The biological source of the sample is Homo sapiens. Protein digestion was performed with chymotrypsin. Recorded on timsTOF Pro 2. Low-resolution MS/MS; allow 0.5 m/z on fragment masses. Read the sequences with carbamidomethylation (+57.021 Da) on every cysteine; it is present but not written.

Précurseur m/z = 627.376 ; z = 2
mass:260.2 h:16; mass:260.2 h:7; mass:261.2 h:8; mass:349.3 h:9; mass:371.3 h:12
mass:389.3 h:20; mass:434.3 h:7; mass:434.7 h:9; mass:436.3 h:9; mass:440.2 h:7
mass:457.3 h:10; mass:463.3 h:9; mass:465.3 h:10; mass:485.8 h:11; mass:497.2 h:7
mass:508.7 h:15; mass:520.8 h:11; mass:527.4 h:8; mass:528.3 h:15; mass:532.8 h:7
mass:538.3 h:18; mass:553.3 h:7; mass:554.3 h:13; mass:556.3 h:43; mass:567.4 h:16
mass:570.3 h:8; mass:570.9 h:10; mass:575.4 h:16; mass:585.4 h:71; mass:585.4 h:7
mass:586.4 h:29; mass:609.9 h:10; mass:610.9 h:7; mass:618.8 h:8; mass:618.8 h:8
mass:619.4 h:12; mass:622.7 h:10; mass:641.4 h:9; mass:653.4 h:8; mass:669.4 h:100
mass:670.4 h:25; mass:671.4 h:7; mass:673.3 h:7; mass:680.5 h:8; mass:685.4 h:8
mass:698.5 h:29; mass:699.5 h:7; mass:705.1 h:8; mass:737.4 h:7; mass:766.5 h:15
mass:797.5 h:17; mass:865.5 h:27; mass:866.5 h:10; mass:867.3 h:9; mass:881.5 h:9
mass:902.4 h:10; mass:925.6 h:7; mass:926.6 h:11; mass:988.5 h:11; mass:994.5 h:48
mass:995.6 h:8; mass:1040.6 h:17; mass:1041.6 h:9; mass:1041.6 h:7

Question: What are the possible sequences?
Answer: NVDKVIPVEKL
Assignment confidence: confident, 99%

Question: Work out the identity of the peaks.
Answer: 669.4 is b6; 585.4 is y5; 994.5 is b9; 556.3 is b5; 698.5 is y6; 865.5 is b8; 670.4 is b6 13C; 389.3 is y3; 538.3 is b5-18; 1040.6 is y9; 797.5 is y7; 260.2 is y2; 567.4 is y5-18; 528.3 is a5; 766.5 is b7; 371.3 is y3-18; 520.8 is y9^2; 457.3 is b4; 866.5 is b8 13C; 641.4 is a6; 463.3 is y8^2; 1041.6 is y9 13C; 995.6 is b9 13C; 570.3 is y10^2; 680.5 is y6-18; 925.6 is y8; 440.2 is b4-17; 699.5 is y6 13C

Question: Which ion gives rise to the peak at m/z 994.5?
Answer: At m/z 994.5 the ion is b9, which denotes the first 9 residues (NVDKVIPVE), charge 1+.

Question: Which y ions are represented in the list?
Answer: y2, y3, y5, y6, y7, y8, y9 and y10.